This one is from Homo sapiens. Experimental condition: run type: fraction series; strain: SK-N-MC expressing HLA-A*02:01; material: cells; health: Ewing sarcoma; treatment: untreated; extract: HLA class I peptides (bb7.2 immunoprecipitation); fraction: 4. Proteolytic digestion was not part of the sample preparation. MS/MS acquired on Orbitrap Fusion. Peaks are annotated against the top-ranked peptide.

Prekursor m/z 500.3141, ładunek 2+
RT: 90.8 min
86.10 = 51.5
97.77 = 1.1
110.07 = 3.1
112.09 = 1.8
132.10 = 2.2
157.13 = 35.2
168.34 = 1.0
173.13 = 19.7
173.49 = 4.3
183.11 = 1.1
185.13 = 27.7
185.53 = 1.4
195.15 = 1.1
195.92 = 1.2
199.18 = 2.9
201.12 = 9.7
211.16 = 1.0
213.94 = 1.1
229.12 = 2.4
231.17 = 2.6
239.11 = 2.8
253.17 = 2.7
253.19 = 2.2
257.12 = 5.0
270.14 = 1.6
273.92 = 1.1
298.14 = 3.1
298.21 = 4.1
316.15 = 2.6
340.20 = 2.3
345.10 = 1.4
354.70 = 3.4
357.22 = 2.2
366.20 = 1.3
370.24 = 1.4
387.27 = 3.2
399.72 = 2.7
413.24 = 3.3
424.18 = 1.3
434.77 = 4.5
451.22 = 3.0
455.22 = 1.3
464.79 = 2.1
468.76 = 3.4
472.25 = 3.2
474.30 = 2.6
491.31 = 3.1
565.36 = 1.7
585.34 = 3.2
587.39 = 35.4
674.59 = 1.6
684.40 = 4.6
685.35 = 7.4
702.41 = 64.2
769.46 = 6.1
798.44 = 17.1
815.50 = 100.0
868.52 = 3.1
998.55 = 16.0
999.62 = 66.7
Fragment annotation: 815.50 y7; 999.62 prec; 702.41 y6; 86.10 imm L/I; 587.39 y5; 157.13 a2; 185.13 b2; 173.13 int. SL-CO; 201.12 int. SL; 769.46 b7; 684.40 y6-H2O; 434.77 b8 2+; 298.21 b3; 413.24 b4; 387.27 y3; 472.25 int. DSLR; 868.52 b8; 491.31 prec-H2O 2+; 298.14 int. LDS-H2O; 316.15 int. LDS; 231.17 y2; 229.12 int. LD; 132.10 y1; 357.22 int. SLR; 464.79 y8 2+; 112.09 imm R-NH3; 370.24 y3-NH3; 183.11 int. SL-H2O
Top candidate: ALLDSLRVL (confidence 0.99)
Formula: C45H82N12O13
Precursor error: +1.2 ppm
Explained intensity: 82%
Cleavages seen: 7 of 8
Species: Homo sapiens